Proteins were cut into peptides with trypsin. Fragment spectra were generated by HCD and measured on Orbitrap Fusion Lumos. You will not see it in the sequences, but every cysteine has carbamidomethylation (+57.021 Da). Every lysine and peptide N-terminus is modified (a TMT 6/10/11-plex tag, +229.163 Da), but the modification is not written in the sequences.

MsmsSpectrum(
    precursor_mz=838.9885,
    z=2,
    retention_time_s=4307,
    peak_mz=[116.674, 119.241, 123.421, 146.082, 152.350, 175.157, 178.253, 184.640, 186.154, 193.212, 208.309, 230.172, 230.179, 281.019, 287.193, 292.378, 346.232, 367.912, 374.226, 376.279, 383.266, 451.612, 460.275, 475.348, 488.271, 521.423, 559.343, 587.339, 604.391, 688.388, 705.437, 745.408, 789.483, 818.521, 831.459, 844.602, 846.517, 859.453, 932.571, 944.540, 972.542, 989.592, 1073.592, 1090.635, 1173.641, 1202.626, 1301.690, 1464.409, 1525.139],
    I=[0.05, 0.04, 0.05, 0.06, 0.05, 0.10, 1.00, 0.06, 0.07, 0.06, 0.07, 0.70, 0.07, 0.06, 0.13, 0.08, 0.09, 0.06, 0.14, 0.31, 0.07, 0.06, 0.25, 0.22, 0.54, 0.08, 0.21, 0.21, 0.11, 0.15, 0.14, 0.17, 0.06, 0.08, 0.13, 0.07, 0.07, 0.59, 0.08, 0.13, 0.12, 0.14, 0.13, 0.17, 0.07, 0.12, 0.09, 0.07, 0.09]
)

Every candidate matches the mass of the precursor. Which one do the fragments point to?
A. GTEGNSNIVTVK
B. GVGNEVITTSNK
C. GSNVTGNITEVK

C, namely GSNVTGNITEVK.

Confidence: almost certain
Annotation: 230.17 = cleaved tag, 287.19 = b1, 346.23 = a2, 374.23 = b2, 376.28 = y1, 460.28 = a3, 475.35 = y2, 488.27 = b3, 559.34 = a4, 587.34 = b4, 604.39 = y3, 688.39 = b5, 705.44 = y4, 745.41 = b6, 818.52 = y5, 831.46 = a7, 859.45 = b7, 932.57 = y6, 944.54 = a8, 972.54 = b8, 989.59 = y7, 1073.59 = b9, 1090.64 = y8, 1202.63 = b10, 1301.69 = b11